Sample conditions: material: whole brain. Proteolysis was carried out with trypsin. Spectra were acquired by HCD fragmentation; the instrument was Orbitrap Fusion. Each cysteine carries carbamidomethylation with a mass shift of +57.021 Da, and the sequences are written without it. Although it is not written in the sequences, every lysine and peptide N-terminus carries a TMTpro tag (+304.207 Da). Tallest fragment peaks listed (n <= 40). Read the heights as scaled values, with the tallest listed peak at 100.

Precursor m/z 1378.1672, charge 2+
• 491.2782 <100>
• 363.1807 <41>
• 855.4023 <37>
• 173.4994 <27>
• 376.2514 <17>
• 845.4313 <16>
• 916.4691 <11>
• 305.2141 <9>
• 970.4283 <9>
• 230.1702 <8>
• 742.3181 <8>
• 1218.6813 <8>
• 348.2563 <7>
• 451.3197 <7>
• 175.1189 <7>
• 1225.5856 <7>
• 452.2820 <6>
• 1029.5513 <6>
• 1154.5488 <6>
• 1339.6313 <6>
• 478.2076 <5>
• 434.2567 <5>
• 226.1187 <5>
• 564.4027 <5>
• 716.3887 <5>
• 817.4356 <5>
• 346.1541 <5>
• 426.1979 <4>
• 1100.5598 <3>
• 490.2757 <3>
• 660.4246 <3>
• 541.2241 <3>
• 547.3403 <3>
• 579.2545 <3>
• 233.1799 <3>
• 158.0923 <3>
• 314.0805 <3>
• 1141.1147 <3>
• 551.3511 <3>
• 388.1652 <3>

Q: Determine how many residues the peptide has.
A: 22 residues.

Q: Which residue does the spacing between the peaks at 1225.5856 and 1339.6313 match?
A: The interval measures 114.0457 and matches asparagine (N), residue mass 114.0429.

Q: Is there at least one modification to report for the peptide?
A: No reportable modification.

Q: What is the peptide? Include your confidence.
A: ADPQEAINCLNAAIDIYTDMGR
Confidence in the match: almost certain
Alternative assignments: -

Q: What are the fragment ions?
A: y1 at 175.1189, y3 at 363.1807, y4 at 478.2076, y5 at 579.2545, y6 at 742.3181, y7 at 855.4023, y8 at 970.4283, y10 at 1154.5488, y11 at 1225.5856, y12 at 1339.6313, b1 at 376.2514, b2 at 491.2782, b4 at 716.3887, b5 at 845.4313, b6 at 916.4691, b7 at 1029.5513, y1-NH3 at 158.0923, y3-NH3 at 346.1541, a1 at 348.2563, a5 at 817.4356, internal PQ at 226.1187, internal INC at 388.1652, internal PQEA at 426.1979, intact tag at 305.2141

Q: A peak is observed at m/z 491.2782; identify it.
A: m/z 491.2782: b2, the first 2 residues (AD), charge 1+.

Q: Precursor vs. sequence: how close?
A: m/z (calc) = 1378.1712; error = -2.9 ppm.

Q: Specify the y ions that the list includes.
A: y1, y3, y4, y5, y6, y7, y8, y10, y11 and y12.

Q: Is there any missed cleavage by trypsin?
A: No.